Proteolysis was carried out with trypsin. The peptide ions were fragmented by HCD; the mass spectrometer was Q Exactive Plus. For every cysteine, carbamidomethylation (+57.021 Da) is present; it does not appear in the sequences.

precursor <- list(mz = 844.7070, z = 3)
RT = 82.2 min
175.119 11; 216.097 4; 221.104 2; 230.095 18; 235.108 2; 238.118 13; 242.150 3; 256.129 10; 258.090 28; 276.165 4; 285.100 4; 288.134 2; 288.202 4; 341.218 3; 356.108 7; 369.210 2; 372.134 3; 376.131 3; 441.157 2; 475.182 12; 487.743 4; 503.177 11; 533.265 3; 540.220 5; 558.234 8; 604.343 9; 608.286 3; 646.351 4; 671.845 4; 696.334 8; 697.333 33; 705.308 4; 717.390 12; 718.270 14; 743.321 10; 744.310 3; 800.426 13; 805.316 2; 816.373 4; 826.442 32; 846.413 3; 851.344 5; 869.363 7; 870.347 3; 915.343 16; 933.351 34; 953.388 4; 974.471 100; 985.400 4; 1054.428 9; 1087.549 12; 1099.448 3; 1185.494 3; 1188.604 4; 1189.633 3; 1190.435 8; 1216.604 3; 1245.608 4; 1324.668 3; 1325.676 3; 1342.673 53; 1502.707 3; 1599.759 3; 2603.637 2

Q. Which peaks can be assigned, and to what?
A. y1 at 175.12 | int. SQ at 216.10 | b2-CH4SO at 221.10 | int. PC-CO at 230.10 | int. PGT-H2O at 238.12 | int. LQ at 242.15 | int. PGT at 256.13 | int. PC at 258.09 | y2 at 276.17 | b2 at 285.10 | int. PGTL at 369.21 | b3 at 372.13 | b4-H2O at 441.16 | y8++ at 487.74 | y4 at 533.27 | b5-H2O at 540.22 | b5 at 558.23 | y5 at 646.35 | y12++ at 671.85 | y6 at 717.39 | b6 at 718.27 | b8-H2O at 915.34 | b8 at 933.35 | y8 at 974.47 | y9 at 1087.55 | y10 at 1188.60 | b10 at 1190.44 | y11 at 1245.61 | y12-H2O at 1324.67 | y12-H2O isotope at 1325.68 | y12 at 1342.67 | y13 at 1502.71 | y14 at 1599.76

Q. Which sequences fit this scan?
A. M[+15.9949]HSSVCSQPCPGTLPCALQETR
Confidence in the match: 99%

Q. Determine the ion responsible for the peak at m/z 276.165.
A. At m/z 276.165 the ion is y2, which denotes the last 2 residues (TR), charge 1+.

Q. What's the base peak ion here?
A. The ion y8 accounts for m/z 974.471: the last 8 residues (PCALQETR), charge 1+.